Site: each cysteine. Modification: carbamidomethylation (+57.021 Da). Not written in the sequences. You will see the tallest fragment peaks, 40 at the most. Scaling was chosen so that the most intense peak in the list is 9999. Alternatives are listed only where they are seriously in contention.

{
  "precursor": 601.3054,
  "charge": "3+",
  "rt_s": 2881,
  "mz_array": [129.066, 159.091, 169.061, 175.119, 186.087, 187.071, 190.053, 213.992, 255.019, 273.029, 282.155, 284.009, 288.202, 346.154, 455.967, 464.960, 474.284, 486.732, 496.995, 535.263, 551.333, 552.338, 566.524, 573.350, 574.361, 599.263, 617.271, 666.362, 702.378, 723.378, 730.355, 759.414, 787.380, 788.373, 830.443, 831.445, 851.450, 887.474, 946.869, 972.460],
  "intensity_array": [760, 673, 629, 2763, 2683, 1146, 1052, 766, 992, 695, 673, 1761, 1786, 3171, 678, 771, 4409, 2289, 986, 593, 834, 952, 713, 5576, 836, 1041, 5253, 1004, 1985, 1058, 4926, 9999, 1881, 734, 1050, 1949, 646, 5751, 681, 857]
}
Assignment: (+42.01)-M(+15.99)RPSSLGQGAGEVWLR (0.99)
Precursor mass error: +0.1 ppm
Explained intensity: 76%
Cleavages seen: 12 of 15
From protein: Fibroblast growth factor-binding protein 2 (FGFBP2, Q9BYJ0)
Location: 45-60
Order not fixed by the main ion series: P3-S5, G11-E12
Explained peaks: 175.119 y1, 288.202 y2, 474.284 y3, 573.350 y4, 759.414 y6, 887.474 y8, 190.053 b1, 346.154 b2, 617.271 b5, 730.355 b6, 787.380 b7, 972.460 b9, 486.732 b9++, 282.155 b2-CH4SO, 599.263 b5-H2O, 723.378 b7-CH4SO, 129.066 int GA, 169.061 int GE-H2O, 186.087 int GQ, 187.071 int GE, 159.091 immonium W

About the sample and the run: Source organism: Homo sapiens. Method used for fragmentation: HCD.